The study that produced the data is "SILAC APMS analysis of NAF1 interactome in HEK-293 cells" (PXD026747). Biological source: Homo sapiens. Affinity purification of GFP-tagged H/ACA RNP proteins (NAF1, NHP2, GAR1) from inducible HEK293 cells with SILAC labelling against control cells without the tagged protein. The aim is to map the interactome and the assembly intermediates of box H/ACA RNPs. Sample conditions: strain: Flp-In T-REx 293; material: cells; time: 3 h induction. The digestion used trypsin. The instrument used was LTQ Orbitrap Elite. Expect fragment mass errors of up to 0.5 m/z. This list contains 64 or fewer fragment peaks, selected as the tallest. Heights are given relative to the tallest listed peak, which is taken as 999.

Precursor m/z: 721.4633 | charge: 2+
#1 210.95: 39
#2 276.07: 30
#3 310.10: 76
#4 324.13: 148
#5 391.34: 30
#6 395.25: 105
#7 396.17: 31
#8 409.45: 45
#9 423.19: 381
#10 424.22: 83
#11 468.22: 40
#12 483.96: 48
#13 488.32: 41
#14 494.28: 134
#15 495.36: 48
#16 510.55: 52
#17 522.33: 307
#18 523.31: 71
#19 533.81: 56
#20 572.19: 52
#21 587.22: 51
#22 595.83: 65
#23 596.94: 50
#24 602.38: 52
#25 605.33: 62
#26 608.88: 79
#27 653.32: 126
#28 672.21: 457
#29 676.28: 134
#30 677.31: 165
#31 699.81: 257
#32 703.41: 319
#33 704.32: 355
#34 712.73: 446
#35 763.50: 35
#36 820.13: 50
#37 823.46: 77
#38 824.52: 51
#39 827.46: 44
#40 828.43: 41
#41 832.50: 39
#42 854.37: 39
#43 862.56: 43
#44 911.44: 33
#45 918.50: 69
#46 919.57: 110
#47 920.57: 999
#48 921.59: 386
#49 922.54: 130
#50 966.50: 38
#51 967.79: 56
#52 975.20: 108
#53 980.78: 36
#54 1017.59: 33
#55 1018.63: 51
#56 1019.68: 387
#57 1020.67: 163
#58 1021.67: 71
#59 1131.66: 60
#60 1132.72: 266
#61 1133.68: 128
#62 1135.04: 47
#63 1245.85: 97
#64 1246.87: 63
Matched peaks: y7+ at 823.46, y8+ at 920.57, y9+ at 1019.68, y10+ at 1132.72, y11+ at 1245.85, y12++ at 672.21, b3+ at 310.10, b4+ at 423.19, b5+ at 522.33, a4+ at 395.25, a5+ at 494.28, p-H2O++ at 712.73, b4+ M+1 at 424.22, b5+ M+1 at 523.31, y7+ M+1 at 824.52, y8+ M+1 at 921.59, y9+ M+1 at 1020.67, y10+ M+1 at 1133.68, y11+ M+1 at 1246.87
Leading candidate: VPIIVPIMMLAIK[+4.0251], probability 0.98
Modifications: a SILAC label on K13
Monoisotopic mass: 1440.9114 Da
Error: +0.5 ppm
Explained intensity: 57%
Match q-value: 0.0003
Precursor neutral mass: 1440.912 Da
Order not fixed by the main ion series: I7-K13